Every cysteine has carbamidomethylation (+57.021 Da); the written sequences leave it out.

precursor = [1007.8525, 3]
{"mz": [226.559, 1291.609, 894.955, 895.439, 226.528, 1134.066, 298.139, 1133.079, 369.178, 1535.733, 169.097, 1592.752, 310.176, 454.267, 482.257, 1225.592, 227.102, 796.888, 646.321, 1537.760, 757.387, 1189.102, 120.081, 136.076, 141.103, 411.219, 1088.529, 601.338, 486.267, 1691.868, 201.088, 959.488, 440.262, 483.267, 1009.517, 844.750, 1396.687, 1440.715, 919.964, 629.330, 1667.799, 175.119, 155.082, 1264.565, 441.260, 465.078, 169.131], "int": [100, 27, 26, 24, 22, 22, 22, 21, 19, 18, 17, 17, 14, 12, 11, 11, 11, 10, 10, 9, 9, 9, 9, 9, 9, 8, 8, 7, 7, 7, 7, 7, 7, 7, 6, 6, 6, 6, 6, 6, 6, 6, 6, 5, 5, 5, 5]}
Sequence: APEALFQPAFLGLEAAGIHETAYNSIYK, 0.90
Mods: none | Calculated monoisotopic mass: 3020.5284 Da | Error: +2.4 ppm | Explained intensity: 34% | Backbone bonds with an ion: 11 of 27 | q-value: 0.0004 | Precursor neutral mass: 3020.536 Da
Interpreted peaks: 310.176 y(2)+ | 959.488 y(8)+ | 1088.529 y(9)+ | 1225.592 y(10)+ | 1537.760 y(14)+ | 1133.079 y(21)++ | 169.097 b(2)+ | 298.139 b(3)+ | 369.178 b(4)+ | 482.257 b(5)+ | 629.330 b(6)+ | 757.387 b(7)+ | 141.103 a(2)+ | 454.267 a(5)+ | 601.338 a(6)+ | 486.267 LFQP internal | 120.081 imm F | 136.076 imm Y

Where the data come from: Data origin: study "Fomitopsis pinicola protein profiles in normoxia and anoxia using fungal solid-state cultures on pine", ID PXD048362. Source organism: Fomitopsis pinicola. Proteins were proteolysed with trypsin. Mass spectrometer used: Orbitrap Exploris 480.